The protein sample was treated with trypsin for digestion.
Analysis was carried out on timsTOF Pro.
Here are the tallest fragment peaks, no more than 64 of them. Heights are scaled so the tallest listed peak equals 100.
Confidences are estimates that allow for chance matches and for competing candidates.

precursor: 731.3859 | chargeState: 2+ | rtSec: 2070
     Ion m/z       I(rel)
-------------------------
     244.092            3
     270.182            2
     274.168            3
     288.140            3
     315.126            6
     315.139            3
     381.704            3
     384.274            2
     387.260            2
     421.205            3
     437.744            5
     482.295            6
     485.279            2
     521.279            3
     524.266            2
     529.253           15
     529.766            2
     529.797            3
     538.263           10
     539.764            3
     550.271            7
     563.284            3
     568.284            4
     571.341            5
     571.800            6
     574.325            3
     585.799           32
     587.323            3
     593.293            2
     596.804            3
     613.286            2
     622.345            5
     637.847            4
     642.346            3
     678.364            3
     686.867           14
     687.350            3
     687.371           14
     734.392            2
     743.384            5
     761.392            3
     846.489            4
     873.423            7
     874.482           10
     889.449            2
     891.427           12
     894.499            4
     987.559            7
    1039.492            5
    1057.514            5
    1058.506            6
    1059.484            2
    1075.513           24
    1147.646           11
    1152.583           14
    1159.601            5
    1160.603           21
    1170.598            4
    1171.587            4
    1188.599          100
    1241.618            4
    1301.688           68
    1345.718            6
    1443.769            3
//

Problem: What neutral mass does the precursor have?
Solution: Take the m/z, subtract 1.00728, multiply what remains by 2, and you get 1460.757 Da.

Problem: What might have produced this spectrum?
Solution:
1) EGGAPRPPEPSLIAA - 0.99

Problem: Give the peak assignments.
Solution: 244.092 (b3), 315.126 (b4), 381.704 (b8++), 387.260 (y4), 421.205 (internal PPEP), 482.295 (internal PSLIA), 529.253 (b11-H2O++), 538.263 (b11++), 550.271 (b6-H2O), 568.284 (b6), 571.341 (y6), 574.325 (y11++), 585.799 (b12-H2O++), 642.346 (b13-H2O++), 686.867 (b14++), 687.371 (b14++ iso1), 873.423 (b9-H2O), 891.427 (b9), 894.499 (y9), 1057.514 (b11-H2O), 1058.506 (b11-NH3), 1075.513 (b11), 1147.646 (y11), 1160.603 (a12), 1170.598 (b12-H2O), 1171.587 (b12-NH3), 1188.599 (b12), 1301.688 (b13)